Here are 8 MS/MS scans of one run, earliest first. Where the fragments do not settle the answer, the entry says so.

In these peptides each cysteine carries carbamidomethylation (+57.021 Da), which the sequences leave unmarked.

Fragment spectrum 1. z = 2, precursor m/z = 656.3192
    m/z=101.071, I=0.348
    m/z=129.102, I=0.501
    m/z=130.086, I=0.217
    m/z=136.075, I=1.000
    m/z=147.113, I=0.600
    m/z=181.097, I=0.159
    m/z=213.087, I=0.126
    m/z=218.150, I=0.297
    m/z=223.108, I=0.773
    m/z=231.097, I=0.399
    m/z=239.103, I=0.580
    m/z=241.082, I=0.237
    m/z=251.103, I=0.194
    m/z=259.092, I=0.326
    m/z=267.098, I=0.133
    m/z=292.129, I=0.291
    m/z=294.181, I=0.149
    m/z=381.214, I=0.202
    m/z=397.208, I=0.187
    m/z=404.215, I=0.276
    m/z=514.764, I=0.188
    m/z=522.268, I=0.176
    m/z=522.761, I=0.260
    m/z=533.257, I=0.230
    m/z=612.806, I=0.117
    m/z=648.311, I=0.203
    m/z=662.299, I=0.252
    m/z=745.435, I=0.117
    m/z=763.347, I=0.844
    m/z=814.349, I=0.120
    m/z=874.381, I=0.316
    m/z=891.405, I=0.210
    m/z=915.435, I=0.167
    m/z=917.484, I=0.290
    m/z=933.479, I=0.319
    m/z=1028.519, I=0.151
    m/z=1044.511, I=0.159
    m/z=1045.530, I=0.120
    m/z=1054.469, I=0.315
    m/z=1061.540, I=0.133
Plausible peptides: unassigned
Measured neutral mass: 1310.624 Da

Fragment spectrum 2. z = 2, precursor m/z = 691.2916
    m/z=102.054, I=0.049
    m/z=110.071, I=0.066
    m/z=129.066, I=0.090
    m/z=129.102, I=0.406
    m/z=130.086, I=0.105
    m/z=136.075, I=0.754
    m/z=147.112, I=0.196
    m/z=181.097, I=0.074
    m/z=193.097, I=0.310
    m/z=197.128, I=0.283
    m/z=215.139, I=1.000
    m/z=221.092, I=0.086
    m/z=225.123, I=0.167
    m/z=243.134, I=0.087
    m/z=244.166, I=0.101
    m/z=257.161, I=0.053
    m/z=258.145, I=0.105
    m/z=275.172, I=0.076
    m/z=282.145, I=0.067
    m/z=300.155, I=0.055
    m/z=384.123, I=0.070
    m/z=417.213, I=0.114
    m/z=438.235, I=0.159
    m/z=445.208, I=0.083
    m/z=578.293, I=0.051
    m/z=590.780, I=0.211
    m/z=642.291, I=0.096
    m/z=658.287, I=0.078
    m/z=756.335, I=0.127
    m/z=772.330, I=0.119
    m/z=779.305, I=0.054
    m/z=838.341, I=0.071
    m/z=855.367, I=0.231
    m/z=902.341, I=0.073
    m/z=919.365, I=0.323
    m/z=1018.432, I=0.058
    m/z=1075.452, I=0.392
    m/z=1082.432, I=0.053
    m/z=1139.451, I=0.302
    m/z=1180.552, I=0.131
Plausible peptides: {"EIGYM[Dioxidation]NGM[Oxidation]YQK": 0.90}
Monoisotopic mass: 1380.5690 Da
Backbone bonds with an ion: 8 of 10
Measured neutral mass: 1380.569 Da
Peak labels: 147.11 is y1, 275.17 is y2, 438.24 is y3, 642.29 is y5, 756.34 is y6, 919.37 is y7, 1082.43 is y8, 1139.45 is y9, 243.13 is b2, 300.16 is b3, 129.10 is y1-H2O, 130.09 is y1-NH3, 257.16 is y2-H2O, 258.15 is y2-NH3, 578.29 is y5-CH4SO, 855.37 is y7-CH4SO, 902.34 is y7-NH3, 1018.43 is y8-CH4SO, 1075.45 is y9-CH4SO, 225.12 is b2-H2O, 282.15 is b3-H2O, 445.21 is b4-H2O, 779.31 is b7-H2O, 102.05 is a1, 215.14 is a2, 193.10 is int. GY-CO, 221.09 is int. GY, 384.12 is int. GYM[Dioxidation], 136.08 is imm Y

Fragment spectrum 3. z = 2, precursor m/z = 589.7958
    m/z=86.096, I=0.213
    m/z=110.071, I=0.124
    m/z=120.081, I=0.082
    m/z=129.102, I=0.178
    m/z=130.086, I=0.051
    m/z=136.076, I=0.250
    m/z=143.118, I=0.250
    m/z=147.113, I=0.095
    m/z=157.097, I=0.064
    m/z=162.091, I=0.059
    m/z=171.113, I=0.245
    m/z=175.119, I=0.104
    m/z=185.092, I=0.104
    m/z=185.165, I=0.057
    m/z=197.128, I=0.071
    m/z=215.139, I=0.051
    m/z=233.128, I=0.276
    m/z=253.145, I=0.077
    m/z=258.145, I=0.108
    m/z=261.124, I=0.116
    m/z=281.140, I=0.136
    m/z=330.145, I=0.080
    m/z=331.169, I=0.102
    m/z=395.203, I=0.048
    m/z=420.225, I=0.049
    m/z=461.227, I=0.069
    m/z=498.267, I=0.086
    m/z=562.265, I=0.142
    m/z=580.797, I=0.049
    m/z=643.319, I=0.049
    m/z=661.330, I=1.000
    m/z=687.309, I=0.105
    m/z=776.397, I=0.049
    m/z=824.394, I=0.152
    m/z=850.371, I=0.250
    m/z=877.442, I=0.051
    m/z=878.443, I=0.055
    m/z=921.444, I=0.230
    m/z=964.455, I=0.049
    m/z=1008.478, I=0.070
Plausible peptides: {"GLSPYP[Oxidation]GAWSK": 0.70}
Measured neutral mass: 1177.577 Da
Peak labels: 147.11 is y1, 420.23 is y3, 661.33 is y6, 331.17 is y6++, 824.39 is y7, 921.44 is y8, 461.23 is y8++, 1008.48 is y9, 171.11 is b2, 258.15 is b3, 129.10 is y1-H2O, 130.09 is y1-NH3, 643.32 is y6-H2O, 143.12 is a2, 157.10 is int. SP-CO, 185.09 is int. SP, 233.13 is int. PY-CO, 261.12 is int. PY, 86.10 is imm L/I, 136.08 is imm Y

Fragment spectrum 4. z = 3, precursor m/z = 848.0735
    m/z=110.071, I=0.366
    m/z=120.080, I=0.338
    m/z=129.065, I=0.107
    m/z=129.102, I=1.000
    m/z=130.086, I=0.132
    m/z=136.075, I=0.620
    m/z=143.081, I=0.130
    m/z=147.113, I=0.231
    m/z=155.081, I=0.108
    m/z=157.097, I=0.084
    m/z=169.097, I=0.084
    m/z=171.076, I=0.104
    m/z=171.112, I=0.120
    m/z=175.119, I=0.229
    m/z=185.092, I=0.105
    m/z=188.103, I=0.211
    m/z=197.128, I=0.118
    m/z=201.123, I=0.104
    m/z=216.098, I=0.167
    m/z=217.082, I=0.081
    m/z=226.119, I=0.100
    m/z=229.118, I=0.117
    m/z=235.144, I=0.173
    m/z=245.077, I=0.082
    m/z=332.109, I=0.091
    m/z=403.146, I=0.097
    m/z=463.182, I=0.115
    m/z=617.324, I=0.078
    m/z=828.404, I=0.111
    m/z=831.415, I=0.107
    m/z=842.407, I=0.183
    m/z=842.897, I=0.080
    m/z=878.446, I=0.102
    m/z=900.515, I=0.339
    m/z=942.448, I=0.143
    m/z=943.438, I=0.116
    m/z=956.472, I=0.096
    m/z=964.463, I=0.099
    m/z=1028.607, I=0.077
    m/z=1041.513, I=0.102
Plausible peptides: {"ASEDLVAATPDTTDLVNYSGAM[Oxidation]KR isolated at M+1": 0.50}
Measured neutral mass: 2541.199 Da (M+1 peak)
Peak labels: 175.12 is y1, 828.40 is y7, 942.45 is y8, 1041.51 is y9, 842.41 is y15++, 403.15 is b4, 878.45 is y8-CH4SO, 216.10 is int. SGA, 332.11 is int. SED, 136.08 is imm Y

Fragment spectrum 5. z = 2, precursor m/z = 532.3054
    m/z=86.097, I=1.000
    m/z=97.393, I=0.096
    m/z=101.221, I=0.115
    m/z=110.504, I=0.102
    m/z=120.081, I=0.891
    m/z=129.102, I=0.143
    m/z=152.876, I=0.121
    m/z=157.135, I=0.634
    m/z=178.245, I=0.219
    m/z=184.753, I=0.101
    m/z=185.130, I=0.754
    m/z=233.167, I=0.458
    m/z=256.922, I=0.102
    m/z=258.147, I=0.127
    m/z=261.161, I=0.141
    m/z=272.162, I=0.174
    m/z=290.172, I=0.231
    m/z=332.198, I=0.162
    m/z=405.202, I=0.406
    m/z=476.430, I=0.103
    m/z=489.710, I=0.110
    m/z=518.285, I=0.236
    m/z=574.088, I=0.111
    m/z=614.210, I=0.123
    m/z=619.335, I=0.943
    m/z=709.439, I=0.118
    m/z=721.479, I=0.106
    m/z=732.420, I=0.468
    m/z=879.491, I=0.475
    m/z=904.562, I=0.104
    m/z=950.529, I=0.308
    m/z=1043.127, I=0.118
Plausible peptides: {"LAFITIDE[Methyl]K": 0.90}
Monoisotopic mass: 1062.5961 Da
Backbone bonds with an ion: 7 of 8
Measured neutral mass: 1062.596 Da
Peak labels: 290.17 is y2, 405.20 is y3, 518.29 is y4, 619.34 is y5, 732.42 is y6, 879.49 is y7, 950.53 is y8, 185.13 is b2, 332.20 is b3, 129.10 is y1-H2O, 272.16 is y2-H2O, 157.14 is a2, 233.17 is int. FI-CO, 261.16 is int. FI, 86.10 is imm L/I, 120.08 is imm F

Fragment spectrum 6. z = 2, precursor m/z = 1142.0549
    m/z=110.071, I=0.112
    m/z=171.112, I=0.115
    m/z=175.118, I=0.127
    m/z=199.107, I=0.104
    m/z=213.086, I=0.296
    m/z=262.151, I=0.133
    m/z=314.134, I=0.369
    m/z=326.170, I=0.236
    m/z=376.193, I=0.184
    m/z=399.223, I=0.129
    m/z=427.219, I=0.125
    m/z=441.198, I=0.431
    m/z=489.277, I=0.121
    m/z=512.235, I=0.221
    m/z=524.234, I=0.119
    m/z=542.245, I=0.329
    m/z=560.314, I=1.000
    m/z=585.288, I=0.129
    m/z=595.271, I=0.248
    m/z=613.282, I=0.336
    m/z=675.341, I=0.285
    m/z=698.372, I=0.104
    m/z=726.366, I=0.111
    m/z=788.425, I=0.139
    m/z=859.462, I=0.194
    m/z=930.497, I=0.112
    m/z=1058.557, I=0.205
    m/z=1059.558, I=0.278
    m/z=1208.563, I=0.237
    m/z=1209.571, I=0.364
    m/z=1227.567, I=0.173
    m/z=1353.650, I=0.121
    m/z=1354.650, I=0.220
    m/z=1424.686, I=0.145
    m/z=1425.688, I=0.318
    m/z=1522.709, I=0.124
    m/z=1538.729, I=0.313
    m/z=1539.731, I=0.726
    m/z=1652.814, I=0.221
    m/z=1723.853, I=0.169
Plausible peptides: {"LAPDDTLNAALM[Oxidation]KLQH[Oxidation]NDDR": 0.35}
Measured neutral mass: 2282.095 Da
Peak labels: 175.12 is y1, 512.24 is b5, 613.28 is b6, 726.37 is b7, 1354.65 is y11-H2O, 1425.69 is y12-H2O, 1539.73 is y13-H2O, 1652.81 is y14-H2O, 595.27 is b6-H2O, 1353.65 is b13-NH3, 585.29 is a6, 698.37 is a7, 542.25 is int. PDDTL, 110.07 is imm H

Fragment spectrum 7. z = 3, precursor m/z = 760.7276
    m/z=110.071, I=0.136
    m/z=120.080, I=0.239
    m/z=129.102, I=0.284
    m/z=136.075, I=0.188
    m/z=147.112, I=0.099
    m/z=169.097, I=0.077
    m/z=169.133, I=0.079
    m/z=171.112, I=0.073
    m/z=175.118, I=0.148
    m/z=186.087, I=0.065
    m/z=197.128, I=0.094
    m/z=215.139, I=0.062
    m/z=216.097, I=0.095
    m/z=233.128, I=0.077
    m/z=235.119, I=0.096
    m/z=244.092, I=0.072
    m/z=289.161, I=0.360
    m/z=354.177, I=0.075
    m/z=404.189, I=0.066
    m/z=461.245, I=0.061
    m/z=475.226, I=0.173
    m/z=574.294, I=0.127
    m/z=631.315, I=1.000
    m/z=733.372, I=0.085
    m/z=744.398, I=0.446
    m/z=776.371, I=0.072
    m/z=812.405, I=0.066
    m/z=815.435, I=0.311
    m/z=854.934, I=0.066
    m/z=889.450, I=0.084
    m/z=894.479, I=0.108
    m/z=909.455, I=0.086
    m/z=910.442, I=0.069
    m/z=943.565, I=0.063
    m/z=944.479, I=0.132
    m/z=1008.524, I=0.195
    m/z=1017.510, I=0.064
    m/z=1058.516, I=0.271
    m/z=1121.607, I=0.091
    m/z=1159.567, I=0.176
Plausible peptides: {"VPHVGVSFANLTNEAIGVADNR": 0.99}
Monoisotopic mass: 2279.1658 Da
Backbone bonds with an ion: 14 of 21
Measured neutral mass: 2279.161 Da
Specificity: one end was not made by the enzyme
Peak labels: 175.12 is y1, 289.16 is y2, 404.19 is y3, 475.23 is y4, 574.29 is y5, 631.32 is y6, 744.40 is y7, 815.44 is y8, 944.48 is y9, 1058.52 is y10, 1159.57 is y11, 197.13 is b2, 894.48 is b9, 1008.52 is b10, 1121.61 is b11, 733.37 is b14++, 169.13 is a2, 171.11 is int. IG, 186.09 is int. AN, 215.14 is int. LT, 216.10 is int. TN, 235.12 is int. PH, 244.09 is int. NE, 110.07 is imm H, 120.08 is imm F

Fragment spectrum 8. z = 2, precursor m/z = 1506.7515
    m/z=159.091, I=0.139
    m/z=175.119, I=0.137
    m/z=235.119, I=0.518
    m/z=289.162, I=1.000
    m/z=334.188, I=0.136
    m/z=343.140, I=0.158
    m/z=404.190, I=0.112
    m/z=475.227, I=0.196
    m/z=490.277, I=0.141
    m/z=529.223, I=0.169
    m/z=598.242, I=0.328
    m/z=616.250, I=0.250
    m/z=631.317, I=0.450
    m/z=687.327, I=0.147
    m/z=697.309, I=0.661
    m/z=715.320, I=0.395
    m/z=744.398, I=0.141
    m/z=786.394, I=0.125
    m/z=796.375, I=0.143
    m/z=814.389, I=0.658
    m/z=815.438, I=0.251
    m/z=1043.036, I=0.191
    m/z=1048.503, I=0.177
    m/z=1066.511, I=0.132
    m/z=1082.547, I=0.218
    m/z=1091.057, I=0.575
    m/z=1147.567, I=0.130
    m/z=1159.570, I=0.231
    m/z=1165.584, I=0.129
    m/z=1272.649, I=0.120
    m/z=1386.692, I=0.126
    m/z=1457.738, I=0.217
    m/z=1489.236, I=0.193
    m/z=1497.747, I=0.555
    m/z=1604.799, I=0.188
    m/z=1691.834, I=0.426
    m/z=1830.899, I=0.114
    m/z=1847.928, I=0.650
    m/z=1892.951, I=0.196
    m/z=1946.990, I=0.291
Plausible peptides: {"W[Oxidation]GTWSVVPHVGVSFANLTNEAIGVADNR": 0.65}
Measured neutral mass: 3011.488 Da
Peak labels: 175.12 is y1, 289.16 is y2, 404.19 is y3, 475.23 is y4, 631.32 is y6, 744.40 is y7, 815.44 is y8, 1159.57 is y11, 1272.65 is y12, 1386.69 is y13, 1457.74 is y14, 1604.80 is y15, 1691.83 is y16, 1847.93 is y18, 1946.99 is y19, 1091.06 is y21++, 1066.51 is b9, 1165.58 is b10, 1830.90 is y18-NH3, 1082.55 is y21-NH3++, 343.14 is b3-H2O, 529.22 is b4-H2O, 616.25 is b5-H2O, 715.32 is b6-H2O, 814.39 is b7-H2O, 1048.50 is b9-H2O, 1147.57 is b10-H2O, 1497.75 is precursor-H2O++, 235.12 is int. PH, 334.19 is int. VPH, 490.28 is int. PHVGV, 159.09 is imm W

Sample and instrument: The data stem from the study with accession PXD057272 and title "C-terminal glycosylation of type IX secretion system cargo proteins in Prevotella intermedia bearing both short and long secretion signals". organism=Prevotella intermedia ATCC 25611 = DSM 20706. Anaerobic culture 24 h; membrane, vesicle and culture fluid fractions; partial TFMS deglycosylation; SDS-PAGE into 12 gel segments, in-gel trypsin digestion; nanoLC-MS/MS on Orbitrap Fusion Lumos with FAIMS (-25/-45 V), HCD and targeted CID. Experimental condition: strain: ATCC 25611; medium: brain-heart infusion and tryptic soy broth with hemin, vitamin K and cysteine; time: 24 h growth. Enzymatic digestion was performed using trypsin. Instrument | Orbitrap Fusion Lumos.